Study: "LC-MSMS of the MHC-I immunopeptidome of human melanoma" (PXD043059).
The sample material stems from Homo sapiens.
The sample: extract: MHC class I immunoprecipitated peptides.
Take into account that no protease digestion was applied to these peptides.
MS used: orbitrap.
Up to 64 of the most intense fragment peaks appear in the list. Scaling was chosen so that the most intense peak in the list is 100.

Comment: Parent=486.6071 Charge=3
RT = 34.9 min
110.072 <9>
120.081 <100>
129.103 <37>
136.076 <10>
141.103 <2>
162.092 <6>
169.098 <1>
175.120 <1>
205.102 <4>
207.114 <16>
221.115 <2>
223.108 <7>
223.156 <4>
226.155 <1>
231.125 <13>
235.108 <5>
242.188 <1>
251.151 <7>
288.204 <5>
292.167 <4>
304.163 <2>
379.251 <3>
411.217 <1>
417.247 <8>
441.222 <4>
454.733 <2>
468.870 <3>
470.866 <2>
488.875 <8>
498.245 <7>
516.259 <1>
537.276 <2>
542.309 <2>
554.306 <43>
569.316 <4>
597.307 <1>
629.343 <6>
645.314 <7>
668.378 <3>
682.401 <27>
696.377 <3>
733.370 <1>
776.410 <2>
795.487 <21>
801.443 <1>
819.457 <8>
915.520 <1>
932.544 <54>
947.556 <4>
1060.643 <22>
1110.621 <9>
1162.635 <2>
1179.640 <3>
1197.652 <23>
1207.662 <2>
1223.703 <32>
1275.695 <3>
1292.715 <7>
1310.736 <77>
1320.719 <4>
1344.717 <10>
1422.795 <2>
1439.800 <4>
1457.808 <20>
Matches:
* FSYKHLKHERL (99%)
Mods: none | Formula: C68H104N20O16 | Calculated monoisotopic mass: 1456.7939 Da | Matched intensity: 70% | Bonds covered: 9 of 10 | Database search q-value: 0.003 | From protein: ATP synthase F(0) complex subunit f, mitochondrial (ATP5MF, P56134) | Position in protein: 80-90 | Order taken from the database: R10-L11
Matched peaks:
288.204	y2
417.247	y3
554.306	y4
682.401	y5
795.487	y6
932.544	y7
1060.643	y8
1223.703	y9
1310.736	y10
235.108	b2
776.410	b6
537.276	y4-NH3
915.520	y7-NH3
1292.715	y10-H2O
645.314	b5-H2O
207.114	a2
1457.808	parent
223.156	int. HL-CO
242.188	int. LK
251.151	int. HL
292.167	int. YK
516.259	int. SYKH
542.309	int. YKHL
110.072	H immonium
120.081	F immonium
136.076	Y immonium